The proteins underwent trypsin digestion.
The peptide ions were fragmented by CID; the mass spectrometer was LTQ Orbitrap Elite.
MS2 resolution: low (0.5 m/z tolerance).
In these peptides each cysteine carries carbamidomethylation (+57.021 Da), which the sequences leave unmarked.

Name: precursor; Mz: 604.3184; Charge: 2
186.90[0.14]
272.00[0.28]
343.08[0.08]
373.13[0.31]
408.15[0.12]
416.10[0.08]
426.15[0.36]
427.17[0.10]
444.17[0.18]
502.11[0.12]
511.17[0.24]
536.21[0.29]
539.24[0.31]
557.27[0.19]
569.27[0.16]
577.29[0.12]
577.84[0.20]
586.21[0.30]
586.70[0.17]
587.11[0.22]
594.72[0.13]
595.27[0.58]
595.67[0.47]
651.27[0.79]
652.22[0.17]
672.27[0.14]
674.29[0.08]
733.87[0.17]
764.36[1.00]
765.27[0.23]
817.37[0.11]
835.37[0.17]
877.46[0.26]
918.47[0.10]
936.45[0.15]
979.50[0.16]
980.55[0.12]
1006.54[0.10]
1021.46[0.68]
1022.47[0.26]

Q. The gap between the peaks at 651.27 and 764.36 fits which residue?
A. The peaks are 113.09 apart, matching leucine or isoleucine (L/I) with residue mass 113.08.

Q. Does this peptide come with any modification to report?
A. No, none.

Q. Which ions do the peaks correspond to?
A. 186.90 b2, 272.00 y2, 373.13 y3, 416.10 a5, 426.15 b5-H2O, 427.17 b5-H2O isotope, 444.17 b5, 511.17 y9++, 536.21 y4, 539.24 b6-H2O, 557.27 b6, 595.27 prec-H2O++, 651.27 y5, 652.22 y5 isotope, 672.27 b7, 764.36 y6, 765.27 y6 isotope, 817.37 b8-H2O, 835.37 b8, 877.46 y7, 918.47 b9-H2O, 936.45 b9, 1021.46 y9, 1022.47 y9 isotope

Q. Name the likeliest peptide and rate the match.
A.
* SVGSLIDYTPR	99%

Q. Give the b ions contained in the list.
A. b2, b5, b6, b7, b8 and b9.